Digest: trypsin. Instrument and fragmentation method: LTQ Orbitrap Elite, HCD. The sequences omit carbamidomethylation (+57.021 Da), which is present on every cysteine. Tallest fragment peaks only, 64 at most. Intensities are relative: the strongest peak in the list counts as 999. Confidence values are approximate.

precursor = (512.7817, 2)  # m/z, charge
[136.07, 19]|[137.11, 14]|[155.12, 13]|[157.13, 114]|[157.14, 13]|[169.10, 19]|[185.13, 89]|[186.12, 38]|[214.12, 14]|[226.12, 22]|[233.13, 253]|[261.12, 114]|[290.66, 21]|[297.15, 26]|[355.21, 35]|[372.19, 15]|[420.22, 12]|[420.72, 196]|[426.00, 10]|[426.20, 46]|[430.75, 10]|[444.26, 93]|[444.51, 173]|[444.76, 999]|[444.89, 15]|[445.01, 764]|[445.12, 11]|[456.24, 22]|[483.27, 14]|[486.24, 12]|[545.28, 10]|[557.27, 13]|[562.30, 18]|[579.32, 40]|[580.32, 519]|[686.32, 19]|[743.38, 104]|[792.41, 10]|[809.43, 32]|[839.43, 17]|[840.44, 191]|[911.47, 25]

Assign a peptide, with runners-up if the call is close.
1. IAPYPQAEK(+8.01) - 99%

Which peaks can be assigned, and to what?
y5: 580.32
y4-H2O++: 233.13
y7++: 420.72
y7: 840.44
a2: 157.13
y6: 743.38
b2: 185.13
internal-PQAE: 426.20
y3: 355.21
internal-PQA: 297.15
y8: 911.47
y8++: 456.24
y5++: 290.66
internal-PYPQAE: 686.32
y5-H2O: 562.30
y6++: 372.19
y1-H2O: 137.11
y4: 483.27
internal-PYPQA: 557.27
internal-PYPQ: 486.24

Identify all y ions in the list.
y3, y4, y5, y6, y7 and y8.

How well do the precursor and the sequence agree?
Against the calculated m/z of 512.7813, the error is +0.8 ppm.

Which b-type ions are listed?
b2.

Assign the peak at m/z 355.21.
The m/z 355.21 peak is y3, meaning the last 3 residues (AEK), charge 1+.